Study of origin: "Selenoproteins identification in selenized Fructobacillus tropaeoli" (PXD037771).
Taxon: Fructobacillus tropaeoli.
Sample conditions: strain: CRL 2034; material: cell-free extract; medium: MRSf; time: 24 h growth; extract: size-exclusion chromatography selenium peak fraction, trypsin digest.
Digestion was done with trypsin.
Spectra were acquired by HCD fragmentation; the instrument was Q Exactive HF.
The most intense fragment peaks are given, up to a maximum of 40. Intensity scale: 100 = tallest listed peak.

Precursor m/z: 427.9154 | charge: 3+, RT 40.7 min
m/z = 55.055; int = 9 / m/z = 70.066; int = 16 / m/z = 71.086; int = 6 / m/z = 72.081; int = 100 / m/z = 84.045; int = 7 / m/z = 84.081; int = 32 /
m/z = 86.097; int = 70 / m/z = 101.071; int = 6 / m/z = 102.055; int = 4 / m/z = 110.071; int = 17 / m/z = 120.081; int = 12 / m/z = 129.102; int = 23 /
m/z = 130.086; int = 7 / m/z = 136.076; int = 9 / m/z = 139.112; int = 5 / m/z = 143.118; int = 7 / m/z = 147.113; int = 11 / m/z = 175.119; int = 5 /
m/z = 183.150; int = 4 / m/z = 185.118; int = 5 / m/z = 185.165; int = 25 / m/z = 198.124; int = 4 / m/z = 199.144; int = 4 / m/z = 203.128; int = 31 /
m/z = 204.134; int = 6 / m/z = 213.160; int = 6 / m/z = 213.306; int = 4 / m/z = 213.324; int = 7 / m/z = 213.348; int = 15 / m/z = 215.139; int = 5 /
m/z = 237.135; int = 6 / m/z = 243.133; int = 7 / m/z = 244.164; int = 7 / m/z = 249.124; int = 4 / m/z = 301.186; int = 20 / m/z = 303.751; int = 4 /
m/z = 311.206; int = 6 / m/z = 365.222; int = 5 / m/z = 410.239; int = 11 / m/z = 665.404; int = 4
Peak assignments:
| m/z | ion |
|---|---|
| 147.113 | y1+ +K |
| 204.134 | y2+ +G |
| 301.186 | y3+ +P |
| 665.404 | y6+ +HVK |
| 213.160 | b2+ +VL |
| 129.102 | y1-H2O+ |
| 130.086 | y1-NH3+ |
| 185.165 | a2+ |
| 215.139 | int(LE-CO) |
| 237.135 | int(HV) |
| 243.133 | int(LE) |
| 70.066 | Imm-P |
| 72.081 | Imm-V |
| 84.045 | Imm-E-H2O |
| 84.081 | Imm-K-NH3 |
| 86.097 | Imm-L/I |
| 101.071 | Imm-Q |
| 102.055 | Imm-E |
| 110.071 | Imm-H |
| 120.081 | Imm-F |
Potential peptides:
  VLEFQHVKPGK [0.99]
Elemental formula: C60H96N16O15; Calculated monoisotopic mass: 1280.7241 Da; Precursor mass error: +0.2 ppm; Backbone bonds with an ion: 5 of 10; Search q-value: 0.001; From protein: Elongation factor P (efp, A0A3F3H0B9); Position in protein: 23-33; Taxon: Fructobacillus tropaeoli; Observed mass: 1280.724 Da; Residues whose order the peaks leave open: V1-L2, E3-Q5, H6-K8